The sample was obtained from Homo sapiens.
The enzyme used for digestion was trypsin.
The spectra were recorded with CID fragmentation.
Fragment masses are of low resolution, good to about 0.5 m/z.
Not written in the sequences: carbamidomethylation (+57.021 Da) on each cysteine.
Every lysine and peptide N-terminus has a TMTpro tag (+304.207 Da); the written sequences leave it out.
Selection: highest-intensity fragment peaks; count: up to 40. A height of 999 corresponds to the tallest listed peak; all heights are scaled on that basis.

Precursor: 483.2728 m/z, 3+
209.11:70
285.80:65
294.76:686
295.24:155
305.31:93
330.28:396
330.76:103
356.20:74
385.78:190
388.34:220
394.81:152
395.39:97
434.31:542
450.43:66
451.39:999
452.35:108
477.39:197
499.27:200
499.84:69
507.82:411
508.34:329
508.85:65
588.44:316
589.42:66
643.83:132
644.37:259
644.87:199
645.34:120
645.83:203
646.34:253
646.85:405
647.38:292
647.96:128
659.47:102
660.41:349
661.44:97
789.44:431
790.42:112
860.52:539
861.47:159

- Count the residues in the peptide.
  Residue count: 7.

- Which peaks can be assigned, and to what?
  451.39 (y1 +K) | 588.44 (y2 +H) | 294.76 (y2++) | 659.47 (y3 +A) | 330.28 (y3++) | 394.81 (y4++ +E) | 507.82 (y6++ +PE) | 434.31 (b1 +E) | 660.41 (b3 +PE) | 789.44 (b4 +E) | 395.39 (b4++) | 860.52 (b5 +A) | 385.78 (y4-H2O++) | 450.43 (y5-H2O++) | 477.39 (p-H2O+++) | 452.35 (y1 isotope) | 589.42 (y2 isotope) | 661.44 (b3 isotope) | 790.42 (b4 isotope) | 861.47 (b5 isotope)

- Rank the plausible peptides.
  EPEEAHK
Confidence in the match: 99%
Runners-up: -

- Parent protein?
  Polynucleotide 5'-hydroxyl-kinase NOL9 (NOL9, Q5SY16), residues 682 to 688.

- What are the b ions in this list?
  b1, b3, b4 and b5.

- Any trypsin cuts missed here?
  No.